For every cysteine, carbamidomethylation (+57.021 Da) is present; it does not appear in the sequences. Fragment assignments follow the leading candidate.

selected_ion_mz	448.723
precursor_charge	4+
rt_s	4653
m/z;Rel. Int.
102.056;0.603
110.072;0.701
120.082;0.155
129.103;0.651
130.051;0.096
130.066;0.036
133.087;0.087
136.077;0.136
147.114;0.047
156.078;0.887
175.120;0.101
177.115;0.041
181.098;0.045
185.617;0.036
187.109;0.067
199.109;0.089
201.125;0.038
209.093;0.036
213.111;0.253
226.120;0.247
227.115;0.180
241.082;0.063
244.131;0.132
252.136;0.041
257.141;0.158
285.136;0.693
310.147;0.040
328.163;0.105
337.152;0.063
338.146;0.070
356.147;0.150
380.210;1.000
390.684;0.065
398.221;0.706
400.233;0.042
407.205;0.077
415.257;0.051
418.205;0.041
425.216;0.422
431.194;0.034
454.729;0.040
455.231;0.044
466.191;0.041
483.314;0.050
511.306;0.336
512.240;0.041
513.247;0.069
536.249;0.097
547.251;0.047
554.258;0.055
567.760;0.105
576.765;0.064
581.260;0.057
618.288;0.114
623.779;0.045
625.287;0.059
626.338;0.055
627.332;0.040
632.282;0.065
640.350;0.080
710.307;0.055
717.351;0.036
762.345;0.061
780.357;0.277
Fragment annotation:
- 156.08: y1+
- 227.12: y2+
- 328.16: y3+
- 425.22: y4+
- 213.11: y4++
- 554.26: y5+
- 780.36: y7+
- 390.68: y7++
- 454.73: y8++
- 512.24: y9++
- 576.77: y10++
- 285.14: b2+
- 398.22: b3+
- 511.31: b4+
- 640.35: b5+
- 407.21: y4-H2O+
- 536.25: y5-H2O+
- 762.35: y7-H2O+
- 567.76: y10-H2O++
- 632.28: y11-H2O++
- 380.21: b3-H2O+
- 257.14: a2+
- 483.31: a4+
- 181.10: int(PT-H2O)
- 199.11: int(PT)
- 244.13: int(DK)
- 356.15: int(PEE)
- 625.29: int(PEEPTA)
- 102.06: imm E
- 110.07: imm H
- 120.08: imm F
- 455.23: y8++ isotope
Match: HFLLEEDKPEEPTAH (prob. 0.99)
Matched intensity: 75%; Bond coverage: 12 of 14; Organism: Homo sapiens; Residues whose order the peaks leave open: H1-F2, P9-E10

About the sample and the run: This sample is of Homo sapiens origin. Experimental condition: method: Q Exactive, LC-MS/MS. Ion dissociation was performed by HCD.